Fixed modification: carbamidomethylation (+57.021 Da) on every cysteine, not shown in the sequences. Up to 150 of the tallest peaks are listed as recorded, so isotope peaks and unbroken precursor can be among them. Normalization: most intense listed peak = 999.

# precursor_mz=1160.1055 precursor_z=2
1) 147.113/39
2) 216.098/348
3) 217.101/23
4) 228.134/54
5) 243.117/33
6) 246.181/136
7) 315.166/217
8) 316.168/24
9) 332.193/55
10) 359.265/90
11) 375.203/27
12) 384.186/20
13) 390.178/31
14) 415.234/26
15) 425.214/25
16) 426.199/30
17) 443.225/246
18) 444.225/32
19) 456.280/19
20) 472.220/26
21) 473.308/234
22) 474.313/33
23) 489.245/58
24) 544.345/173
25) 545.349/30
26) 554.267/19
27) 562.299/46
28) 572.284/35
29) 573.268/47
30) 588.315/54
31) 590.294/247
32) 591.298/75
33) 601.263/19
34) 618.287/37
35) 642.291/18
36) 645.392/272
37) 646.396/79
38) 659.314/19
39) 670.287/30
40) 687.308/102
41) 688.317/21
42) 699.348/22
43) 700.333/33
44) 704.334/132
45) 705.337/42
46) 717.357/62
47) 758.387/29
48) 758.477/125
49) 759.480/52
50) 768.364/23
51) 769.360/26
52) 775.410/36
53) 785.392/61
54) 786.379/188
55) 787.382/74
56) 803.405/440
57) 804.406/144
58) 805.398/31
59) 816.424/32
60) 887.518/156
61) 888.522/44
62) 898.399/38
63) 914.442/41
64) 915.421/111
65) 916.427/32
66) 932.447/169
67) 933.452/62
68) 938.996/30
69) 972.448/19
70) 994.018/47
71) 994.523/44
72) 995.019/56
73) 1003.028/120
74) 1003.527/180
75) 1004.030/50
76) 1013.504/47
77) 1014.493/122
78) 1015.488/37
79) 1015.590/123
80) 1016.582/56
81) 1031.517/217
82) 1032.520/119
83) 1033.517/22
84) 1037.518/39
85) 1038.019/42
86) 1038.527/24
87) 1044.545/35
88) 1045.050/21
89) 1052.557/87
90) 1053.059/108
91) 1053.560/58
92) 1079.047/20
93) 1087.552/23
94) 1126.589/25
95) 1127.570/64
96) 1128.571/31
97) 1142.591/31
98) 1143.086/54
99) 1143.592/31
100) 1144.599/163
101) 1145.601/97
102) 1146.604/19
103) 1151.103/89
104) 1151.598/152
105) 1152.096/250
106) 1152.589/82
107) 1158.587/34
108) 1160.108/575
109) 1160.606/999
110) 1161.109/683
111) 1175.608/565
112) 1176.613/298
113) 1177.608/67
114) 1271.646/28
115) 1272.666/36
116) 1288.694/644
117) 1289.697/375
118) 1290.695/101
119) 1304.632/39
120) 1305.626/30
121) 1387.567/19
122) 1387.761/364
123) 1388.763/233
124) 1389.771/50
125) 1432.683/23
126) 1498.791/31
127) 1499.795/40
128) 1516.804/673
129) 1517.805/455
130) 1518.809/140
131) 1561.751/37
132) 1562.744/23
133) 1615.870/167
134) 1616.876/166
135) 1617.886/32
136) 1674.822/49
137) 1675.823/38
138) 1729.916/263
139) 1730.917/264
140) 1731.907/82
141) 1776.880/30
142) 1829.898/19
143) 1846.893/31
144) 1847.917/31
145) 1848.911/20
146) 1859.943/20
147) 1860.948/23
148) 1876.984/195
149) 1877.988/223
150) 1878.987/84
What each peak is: 1160.606 is precursor++ isotope | 1161.109 is precursor++ 2nd isotope | 1516.804 is y13+ | 1288.694 is y11+ | 1160.108 is precursor++ | 1175.608 is y10+ | 1517.805 is y13+ isotope | 803.405 is b7+ | 1289.697 is y11+ isotope | 1387.761 is y12+ | 216.098 is b2+ | 1176.613 is y10+ isotope | 645.392 is y6+ | 1730.917 is y15+ isotope | 1729.916 is y15+ | 1152.096 is precursor-NH3++ isotope | 590.294 is b5+ | 443.225 is b4+ | 473.308 is y4+ | 1388.763 is y12+ isotope | 1877.988 is y16+ isotope | 1031.517 is b9+ | 315.166 is b3+ | 1876.984 is y16+ | 786.379 is b7-NH3+ | 1003.527 is a9+ | 544.345 is y5+ | 932.447 is b8+ | 1615.870 is y14+ | 1616.876 is y14+ isotope | 1144.599 is b10+ | 887.518 is y8+ | 1151.598 is precursor-NH3++ | 804.406 is b7+ isotope | 1518.809 is y13+ 2nd isotope | 246.181 is y2+ | 704.334 is b6+ | 758.477 is y7+ | 1014.493 is b9-NH3+ | 1003.028 is y17++ | 1032.520 is b9+ isotope | 915.421 is b8-NH3+ | 1053.059 is y18++ isotope | 687.308 is b6-NH3+ | 1290.695 is y11+ 2nd isotope | 1145.601 is b10+ isotope | 359.265 is y3+ | 1151.103 is precursor-H2O++ | 1052.557 is y18++ | 1878.987 is y16+ 2nd isotope | 1152.589 is precursor-NH3++ 2nd isotope | 1731.907 is y15+ 2nd isotope | 646.396 is y6+ isotope | 591.298 is b5+ isotope | 787.382 is b7-NH3+ isotope | 1177.608 is y10+ 2nd isotope | 1127.570 is b10-NH3+ | 933.452 is b8+ isotope | 785.392 is b7-H2O+ | 1053.560 is y18++ 2nd isotope | 489.245 is VQFN internal | 995.019 is y17-H2O++ 2nd isotope | 228.134 is QV internal | 759.480 is y7+ isotope | 1389.771 is y12+ 2nd isotope | 1674.822 is b14+ | 573.268 is b5-NH3+ | 1013.504 is b9-H2O+ | 994.018 is y17-H2O++ | 562.299 is a5+ | 888.522 is y8+ isotope | 994.523 is y17-H2O++ isotope | 705.337 is b6+ isotope | 914.442 is b8-H2O+ | 1499.795 is y13-H2O+ isotope | 1304.632 is b11+ | 147.113 is y1+ | 1675.823 is b14+ isotope | 1015.488 is b9-NH3+ isotope | 775.410 is a7+ | 572.284 is b5-H2O+ | 474.313 is y4+ isotope | 1617.886 is y14+ 2nd isotope | 916.427 is b8-NH3+ isotope | 444.225 is b4+ isotope | 1128.571 is b10-NH3+ isotope | 390.178 is QFN internal | 1498.791 is y13-H2O+ | 1846.893 is b16+ | 426.199 is b4-NH3+ | 545.349 is y5+ isotope | 938.996 is y16++ | 1305.626 is b11+ isotope | 375.203 is VQF internal | 425.214 is b4-H2O+ | 1126.589 is b10-H2O+ | 316.168 is b3+ isotope | 217.101 is b2+ isotope | 1860.948 is y16-NH3+ isotope | 1432.683 is b12+ | 1033.517 is b9+ 2nd isotope | 688.317 is b6-NH3+ isotope | 1859.943 is y16-NH3+ | 456.280 is y4-NH3+ | 1146.604 is b10+ 2nd isotope
Suggested sequence: SQVQFNVEVLCQELTANIVK
Estimated confidence: 0.99
Error: +1.0 ppm
Bonds covered: 18 of 19
Order taken from the database: S1-Q2

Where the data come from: The sample: run type: standard. Which fragmentation method? HCD. The sample consists of synthetic peptides.